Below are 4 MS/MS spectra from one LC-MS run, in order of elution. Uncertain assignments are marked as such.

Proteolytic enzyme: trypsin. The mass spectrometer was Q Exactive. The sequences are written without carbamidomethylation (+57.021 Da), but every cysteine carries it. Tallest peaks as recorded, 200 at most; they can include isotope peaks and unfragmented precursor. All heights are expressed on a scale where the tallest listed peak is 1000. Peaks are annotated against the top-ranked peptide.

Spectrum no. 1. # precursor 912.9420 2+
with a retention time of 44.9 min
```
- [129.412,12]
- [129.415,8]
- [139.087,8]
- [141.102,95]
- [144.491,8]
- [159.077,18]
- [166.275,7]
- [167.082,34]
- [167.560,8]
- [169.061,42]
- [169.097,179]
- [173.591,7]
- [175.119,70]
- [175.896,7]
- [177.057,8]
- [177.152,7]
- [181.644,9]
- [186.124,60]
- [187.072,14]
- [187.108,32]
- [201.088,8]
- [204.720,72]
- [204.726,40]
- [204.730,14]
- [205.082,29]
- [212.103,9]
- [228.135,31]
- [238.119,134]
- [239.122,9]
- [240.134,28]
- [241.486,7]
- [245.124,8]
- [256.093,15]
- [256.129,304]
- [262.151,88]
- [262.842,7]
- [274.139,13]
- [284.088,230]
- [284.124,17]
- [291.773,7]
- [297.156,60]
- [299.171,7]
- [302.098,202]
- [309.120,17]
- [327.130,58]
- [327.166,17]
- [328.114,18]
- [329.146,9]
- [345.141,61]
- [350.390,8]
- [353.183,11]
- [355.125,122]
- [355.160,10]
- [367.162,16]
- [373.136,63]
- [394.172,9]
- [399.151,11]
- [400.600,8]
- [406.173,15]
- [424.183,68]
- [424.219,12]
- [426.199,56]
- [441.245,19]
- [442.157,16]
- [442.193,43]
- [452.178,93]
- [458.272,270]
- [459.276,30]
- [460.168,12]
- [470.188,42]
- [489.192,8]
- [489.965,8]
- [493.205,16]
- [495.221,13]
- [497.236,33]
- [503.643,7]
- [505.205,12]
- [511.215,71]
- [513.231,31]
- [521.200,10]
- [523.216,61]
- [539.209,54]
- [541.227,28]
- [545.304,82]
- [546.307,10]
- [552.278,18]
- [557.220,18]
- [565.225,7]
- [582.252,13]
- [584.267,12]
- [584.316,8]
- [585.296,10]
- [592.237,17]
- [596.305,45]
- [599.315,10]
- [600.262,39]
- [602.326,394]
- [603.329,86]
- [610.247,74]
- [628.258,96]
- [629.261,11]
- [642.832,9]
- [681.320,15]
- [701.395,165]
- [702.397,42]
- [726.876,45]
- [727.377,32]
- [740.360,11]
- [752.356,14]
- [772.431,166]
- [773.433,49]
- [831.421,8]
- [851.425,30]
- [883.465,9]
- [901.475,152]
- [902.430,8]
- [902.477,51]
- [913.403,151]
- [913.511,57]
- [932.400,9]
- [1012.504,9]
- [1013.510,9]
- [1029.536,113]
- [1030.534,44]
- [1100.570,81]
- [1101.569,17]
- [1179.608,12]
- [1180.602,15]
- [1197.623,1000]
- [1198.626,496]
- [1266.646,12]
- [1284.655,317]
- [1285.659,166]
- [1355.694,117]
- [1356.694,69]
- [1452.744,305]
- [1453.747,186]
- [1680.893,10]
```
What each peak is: 175.119 = y1, 262.151 = y2, 458.272 = y4, 545.304 = y5, 602.326 = y6, 701.395 = y7, 772.431 = y8, 901.475 = y9, 1029.536 = y10, 1100.570 = y11, 1197.623 = y12, 599.315 = y12²⁺, 1284.655 = y13, 642.832 = y13²⁺, 1355.694 = y14, 1452.744 = y15, 726.876 = y15²⁺, 187.072 = b2, 302.098 = b3, 373.136 = b4, 470.188 = b5, 541.227 = b6, 628.258 = b7, 245.124 = y2-NH3, 441.245 = y4-NH3, 584.316 = y6-H2O, 585.296 = y6-NH3, 883.465 = y9-H2O, 1012.504 = y10-NH3, 1179.608 = y12-H2O, 1180.602 = y12-NH3, 1266.646 = y13-H2O, 169.061 = b2-H2O, 284.088 = b3-H2O, 355.125 = b4-H2O, 452.178 = b5-H2O, 523.216 = b6-H2O, 610.247 = b7-H2O, 159.077 = a2, 345.141 = a4, 442.193 = a5, 513.231 = a6, 600.262 = a7, 141.102 = internal AP-CO, 169.097 = internal AP, 187.108 = internal VS, 201.088 = internal EA, 228.135 = internal AVG, 238.119 = internal PAS-H2O, 240.134 = internal APA, 256.129 = internal PAS, 284.124 = internal DAP, 297.156 = internal PAQ, 327.166 = internal APAS, 329.146 = internal AQE, 353.183 = internal PASP, 355.160 = internal DAPA, 424.219 = internal PASPA, 426.199 = internal PAQE, 497.236 = internal PAQEA, 552.278 = internal PASPAQ, 596.305 = internal PAQEAV, 239.122 = internal PAS-H2O+i, 459.276 = y4+i, 546.307 = y5+i, 603.329 = y6+i, 629.261 = b7+i, 702.397 = y7+i, 727.377 = y15²⁺+i, 773.433 = y8+i, 902.477 = y9+i, 1013.510 = y10-NH3+i, 1030.534 = y10+i, 1101.569 = y11+i, 1198.626 = y12+i, 1285.659 = y13+i, 1356.694 = y14+i, 1453.747 = y15+i
Assignment: EGDAPASPAQEAVGSPVSR
Probability: 0.75
Lower-ranked matches: none in contention

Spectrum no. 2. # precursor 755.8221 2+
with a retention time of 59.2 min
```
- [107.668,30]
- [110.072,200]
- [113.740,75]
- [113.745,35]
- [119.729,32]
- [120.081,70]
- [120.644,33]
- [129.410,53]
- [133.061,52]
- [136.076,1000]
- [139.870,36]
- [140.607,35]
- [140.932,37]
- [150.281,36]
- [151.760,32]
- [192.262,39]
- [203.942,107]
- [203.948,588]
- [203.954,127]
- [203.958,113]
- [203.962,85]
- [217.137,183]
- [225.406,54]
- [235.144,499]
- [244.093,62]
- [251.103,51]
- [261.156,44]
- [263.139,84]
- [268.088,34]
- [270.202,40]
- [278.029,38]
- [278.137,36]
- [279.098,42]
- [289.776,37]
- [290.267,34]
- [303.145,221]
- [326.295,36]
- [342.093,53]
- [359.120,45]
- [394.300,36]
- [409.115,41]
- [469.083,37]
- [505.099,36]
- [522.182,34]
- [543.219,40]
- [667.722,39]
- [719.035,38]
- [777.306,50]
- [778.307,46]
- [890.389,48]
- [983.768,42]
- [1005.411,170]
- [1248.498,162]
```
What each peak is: 303.145 = y2, 777.306 = y6, 890.389 = y7, 1005.411 = y8, 1248.498 = y10, 263.139 = b2, 543.219 = y4-H2O, 235.144 = a2, 244.093 = internal DQ, 251.103 = internal YD-CO, 279.098 = internal YD, 359.120 = internal DQD, 522.182 = internal YDQD, 110.072 = imm. H, 120.081 = imm. F, 136.076 = imm. Y, 778.307 = y6+i
Assignment: VYDQDLSEEEHF
Probability: 0.80
Lower-ranked matches: none in contention

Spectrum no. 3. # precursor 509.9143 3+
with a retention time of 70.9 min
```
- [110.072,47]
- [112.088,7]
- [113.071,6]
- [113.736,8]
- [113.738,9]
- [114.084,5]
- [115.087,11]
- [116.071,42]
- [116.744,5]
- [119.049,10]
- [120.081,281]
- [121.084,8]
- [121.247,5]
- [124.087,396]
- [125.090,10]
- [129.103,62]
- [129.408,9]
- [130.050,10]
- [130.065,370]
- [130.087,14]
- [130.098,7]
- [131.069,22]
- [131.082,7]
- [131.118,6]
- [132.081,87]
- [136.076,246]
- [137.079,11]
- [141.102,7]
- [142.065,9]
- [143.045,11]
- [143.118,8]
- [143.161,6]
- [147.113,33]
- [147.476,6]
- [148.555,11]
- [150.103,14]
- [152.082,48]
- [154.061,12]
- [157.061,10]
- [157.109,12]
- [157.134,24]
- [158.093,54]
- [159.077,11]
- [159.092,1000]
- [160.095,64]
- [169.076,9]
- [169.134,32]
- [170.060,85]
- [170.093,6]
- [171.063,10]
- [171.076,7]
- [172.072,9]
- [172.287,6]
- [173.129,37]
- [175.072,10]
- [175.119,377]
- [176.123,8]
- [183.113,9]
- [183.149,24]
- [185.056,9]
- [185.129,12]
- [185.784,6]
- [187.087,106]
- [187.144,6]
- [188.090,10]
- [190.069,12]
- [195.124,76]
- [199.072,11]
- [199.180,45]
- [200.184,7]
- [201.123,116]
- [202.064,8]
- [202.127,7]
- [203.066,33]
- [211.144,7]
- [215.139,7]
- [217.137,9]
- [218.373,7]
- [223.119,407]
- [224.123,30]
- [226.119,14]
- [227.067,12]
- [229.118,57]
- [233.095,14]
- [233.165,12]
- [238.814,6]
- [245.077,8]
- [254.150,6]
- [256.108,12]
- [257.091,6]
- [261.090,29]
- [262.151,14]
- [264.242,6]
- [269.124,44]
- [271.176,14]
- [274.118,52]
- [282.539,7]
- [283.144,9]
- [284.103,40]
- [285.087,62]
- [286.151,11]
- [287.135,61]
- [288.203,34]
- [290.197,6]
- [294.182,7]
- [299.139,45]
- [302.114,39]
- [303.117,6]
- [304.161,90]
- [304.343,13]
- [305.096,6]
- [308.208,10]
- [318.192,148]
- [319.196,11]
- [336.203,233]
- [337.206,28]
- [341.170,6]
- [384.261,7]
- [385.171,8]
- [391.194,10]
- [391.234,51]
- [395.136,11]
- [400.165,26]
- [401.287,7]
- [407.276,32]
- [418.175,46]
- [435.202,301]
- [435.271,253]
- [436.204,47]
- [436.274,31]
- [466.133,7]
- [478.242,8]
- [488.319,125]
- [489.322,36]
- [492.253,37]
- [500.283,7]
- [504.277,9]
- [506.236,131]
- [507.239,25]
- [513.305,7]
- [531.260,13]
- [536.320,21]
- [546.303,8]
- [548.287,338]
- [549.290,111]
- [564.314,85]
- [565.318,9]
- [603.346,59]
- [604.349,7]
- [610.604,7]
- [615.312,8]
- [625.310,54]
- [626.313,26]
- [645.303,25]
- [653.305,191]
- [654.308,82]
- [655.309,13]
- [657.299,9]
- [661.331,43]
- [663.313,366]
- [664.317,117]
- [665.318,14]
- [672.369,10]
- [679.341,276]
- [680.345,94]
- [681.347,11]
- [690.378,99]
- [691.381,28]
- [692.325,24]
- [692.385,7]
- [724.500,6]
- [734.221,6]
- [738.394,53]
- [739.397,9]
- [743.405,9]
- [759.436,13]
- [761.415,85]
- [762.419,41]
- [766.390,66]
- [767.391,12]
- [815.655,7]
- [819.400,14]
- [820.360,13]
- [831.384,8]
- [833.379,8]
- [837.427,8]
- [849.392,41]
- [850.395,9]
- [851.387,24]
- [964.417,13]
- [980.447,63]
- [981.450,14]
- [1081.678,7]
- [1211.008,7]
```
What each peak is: none
Assignment: unknown

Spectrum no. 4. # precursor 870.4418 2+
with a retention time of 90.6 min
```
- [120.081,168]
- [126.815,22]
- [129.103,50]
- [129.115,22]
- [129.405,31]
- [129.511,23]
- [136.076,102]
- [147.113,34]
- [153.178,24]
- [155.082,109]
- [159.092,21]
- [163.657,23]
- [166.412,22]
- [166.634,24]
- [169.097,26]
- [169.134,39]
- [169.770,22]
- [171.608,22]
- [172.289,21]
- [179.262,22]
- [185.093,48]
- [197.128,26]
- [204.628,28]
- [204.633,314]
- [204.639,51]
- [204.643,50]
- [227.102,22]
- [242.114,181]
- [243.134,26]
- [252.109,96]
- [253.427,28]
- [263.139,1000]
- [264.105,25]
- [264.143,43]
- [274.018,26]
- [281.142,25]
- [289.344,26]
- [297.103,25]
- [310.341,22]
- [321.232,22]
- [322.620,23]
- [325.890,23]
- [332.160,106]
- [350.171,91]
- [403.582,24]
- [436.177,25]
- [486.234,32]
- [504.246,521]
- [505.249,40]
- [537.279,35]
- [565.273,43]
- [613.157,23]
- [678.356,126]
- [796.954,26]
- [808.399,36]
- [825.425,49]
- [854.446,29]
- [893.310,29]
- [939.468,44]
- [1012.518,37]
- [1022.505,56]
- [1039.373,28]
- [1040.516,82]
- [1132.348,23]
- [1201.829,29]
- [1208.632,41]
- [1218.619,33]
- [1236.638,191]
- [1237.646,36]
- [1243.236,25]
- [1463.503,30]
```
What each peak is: 263.139 = y2, 350.171 = y3, 504.246 = y5, 252.109 = b2, 565.273 = b5, 678.356 = b6, 825.425 = b7, 939.468 = b9, 1040.516 = b10, 1236.638 = b12, 332.160 = y3-H2O, 486.234 = y5-H2O, 808.399 = b7-NH3, 1022.505 = b10-H2O, 1218.619 = b12-H2O, 537.279 = a5, 1012.518 = a10, 155.082 = internal PG, 169.134 = internal PV-CO, 185.093 = internal SP, 197.128 = internal PV, 242.114 = internal PGS, 120.081 = imm. F, 264.143 = y2+i, 505.249 = y5+i, 1237.646 = b12+i
Assignment: HNVDVLFGGTPVPGSPF
Probability: 0.99
Lower-ranked matches: none in contention
Backbone bonds with an ion: 9 of 16